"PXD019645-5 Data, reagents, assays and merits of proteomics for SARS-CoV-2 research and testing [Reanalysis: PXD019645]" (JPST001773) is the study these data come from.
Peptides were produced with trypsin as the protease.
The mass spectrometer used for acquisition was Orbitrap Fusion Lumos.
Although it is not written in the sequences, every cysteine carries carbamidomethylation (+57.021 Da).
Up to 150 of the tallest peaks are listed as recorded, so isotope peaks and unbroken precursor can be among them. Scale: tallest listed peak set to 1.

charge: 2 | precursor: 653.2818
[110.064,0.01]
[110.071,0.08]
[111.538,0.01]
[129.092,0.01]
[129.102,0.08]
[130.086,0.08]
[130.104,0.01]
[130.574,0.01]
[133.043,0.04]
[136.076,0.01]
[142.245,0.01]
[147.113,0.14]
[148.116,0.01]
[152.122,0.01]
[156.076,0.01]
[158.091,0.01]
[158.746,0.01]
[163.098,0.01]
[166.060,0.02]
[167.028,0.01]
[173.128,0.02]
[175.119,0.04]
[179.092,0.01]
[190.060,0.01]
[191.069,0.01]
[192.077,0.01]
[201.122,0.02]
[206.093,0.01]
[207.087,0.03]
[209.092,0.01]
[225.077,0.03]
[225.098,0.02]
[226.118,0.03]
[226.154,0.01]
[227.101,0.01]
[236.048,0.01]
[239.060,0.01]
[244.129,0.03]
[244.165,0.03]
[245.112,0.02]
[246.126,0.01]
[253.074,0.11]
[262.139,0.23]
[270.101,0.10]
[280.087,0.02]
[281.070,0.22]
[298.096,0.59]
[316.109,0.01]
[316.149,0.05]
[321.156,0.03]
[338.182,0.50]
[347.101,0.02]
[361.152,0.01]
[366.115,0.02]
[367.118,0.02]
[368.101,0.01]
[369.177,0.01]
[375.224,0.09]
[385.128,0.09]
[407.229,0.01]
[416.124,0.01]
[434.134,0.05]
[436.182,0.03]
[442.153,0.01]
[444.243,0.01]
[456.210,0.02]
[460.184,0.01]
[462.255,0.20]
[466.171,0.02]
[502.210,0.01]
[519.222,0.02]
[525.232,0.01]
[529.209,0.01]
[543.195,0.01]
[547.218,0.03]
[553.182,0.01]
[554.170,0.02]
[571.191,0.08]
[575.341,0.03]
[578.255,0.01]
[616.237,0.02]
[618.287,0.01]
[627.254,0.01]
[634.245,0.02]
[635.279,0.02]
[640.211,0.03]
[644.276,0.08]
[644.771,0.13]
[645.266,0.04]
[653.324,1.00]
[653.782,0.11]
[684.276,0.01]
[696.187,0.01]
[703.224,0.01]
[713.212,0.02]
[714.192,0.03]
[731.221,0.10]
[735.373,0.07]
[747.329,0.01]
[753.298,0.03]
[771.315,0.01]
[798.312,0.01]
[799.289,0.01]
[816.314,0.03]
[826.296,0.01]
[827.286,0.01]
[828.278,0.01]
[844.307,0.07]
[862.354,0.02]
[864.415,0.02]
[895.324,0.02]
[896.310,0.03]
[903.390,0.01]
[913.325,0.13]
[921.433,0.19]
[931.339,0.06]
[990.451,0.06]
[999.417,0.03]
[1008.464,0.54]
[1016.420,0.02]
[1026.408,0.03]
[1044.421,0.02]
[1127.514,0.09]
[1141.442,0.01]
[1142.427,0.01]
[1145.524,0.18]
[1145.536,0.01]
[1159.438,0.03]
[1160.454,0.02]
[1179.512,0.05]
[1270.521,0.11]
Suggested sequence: CHSGECISLDK (99%)
Formula: C51H84N16O20S2; Theoretical neutral mass: 1304.5489 Da; Intensity explained: 58%; Bonds covered: 10 of 10; Measured neutral mass: 1304.549 Da; Order not fixed by the main ion series: none
Marked peaks: 110.07 immonium H, 129.10 y1-18, 130.09 y1-17, 130.10 y1-18 iso1, 133.04 a1, 147.11 y1, 148.12 y1 iso1, 173.13 internal IS-28, 201.12 internal IS, 207.09 internal HS-18, 225.10 internal HS, 244.13 y2-18, 245.11 y2-17, 262.14 y2, 270.10 a2, 280.09 b2-18, 298.10 b2, 316.15 internal SLD, 347.10 internal GEC, 361.15 internal CIS, 366.12 b6^2, 367.12 b3-18, 375.22 y3, 385.13 b3, 434.13 internal SGEC, 442.15 b4, 444.24 y4-18, 460.18 internal GECI, 462.26 y4, 466.17 b8^2, 543.20 a5, 553.18 b5-18, 571.19 b5, 575.34 y5, 644.28 prec-18^2, 644.77 prec-17^2, 645.27 prec-17^2 iso1, 703.22 a6, 713.21 b6-18, 731.22 b6, 735.37 y6, 816.31 a7, 826.30 b7-18, 844.31 b7, 864.42 y7, 913.33 b8-18, 921.43 y8, 931.34 b8, 990.45 y9-18, 1008.46 y9, 1026.41 b9-18, 1044.42 b9, 1127.51 y10-18, 1141.44 b10-18, 1145.52 y10